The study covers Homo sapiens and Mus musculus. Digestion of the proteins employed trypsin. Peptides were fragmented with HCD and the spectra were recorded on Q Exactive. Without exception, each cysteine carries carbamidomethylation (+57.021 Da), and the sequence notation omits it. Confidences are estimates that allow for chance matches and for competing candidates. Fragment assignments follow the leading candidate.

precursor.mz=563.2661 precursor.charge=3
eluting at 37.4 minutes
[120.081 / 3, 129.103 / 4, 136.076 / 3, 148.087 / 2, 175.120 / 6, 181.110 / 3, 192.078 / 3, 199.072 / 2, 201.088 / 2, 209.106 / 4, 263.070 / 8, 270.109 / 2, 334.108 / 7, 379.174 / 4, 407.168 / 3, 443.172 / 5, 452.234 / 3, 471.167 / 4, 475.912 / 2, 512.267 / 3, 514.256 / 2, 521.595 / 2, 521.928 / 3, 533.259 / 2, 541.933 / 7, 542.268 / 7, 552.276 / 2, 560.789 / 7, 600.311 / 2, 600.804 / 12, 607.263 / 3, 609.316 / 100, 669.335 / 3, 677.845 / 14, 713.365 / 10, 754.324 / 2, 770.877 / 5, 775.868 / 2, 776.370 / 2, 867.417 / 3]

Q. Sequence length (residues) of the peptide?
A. 14 residues.

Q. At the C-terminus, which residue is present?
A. Arginine (R).

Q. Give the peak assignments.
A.
mz,ion
175.12,y(1)
607.26,y(5)
867.42,y(7)
512.27,y(8)^2+
560.79,y(9)^2+
609.32,y(10)^2+
677.85,y(11)^2+
452.23,y(11)^3+
713.37,y(12)^2+
475.91,y(12)^3+
770.88,y(13)^2+
514.26,y(13)^3+
263.07,b(2)
334.11,b(3)
471.17,b(4)
552.28,y(9)-NH3^2+
600.31,y(10)-H2O^2+
600.80,y(10)-NH3^2+
669.34,y(11)-NH3^2+
199.07,b(2)-CH4SO
270.11,b(3)-CH4SO
407.17,b(4)-CH4SO
443.17,a(4)
541.93,p-CH4SO^3+
181.11,internal-AH-CO
209.11,internal-AH
120.08,immonium F
542.27,p-CH4SO^3+ 13C

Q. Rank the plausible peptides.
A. M(+15.99)DAHPPRLFACSNR
Confidence: secure
Alternative assignments: n/a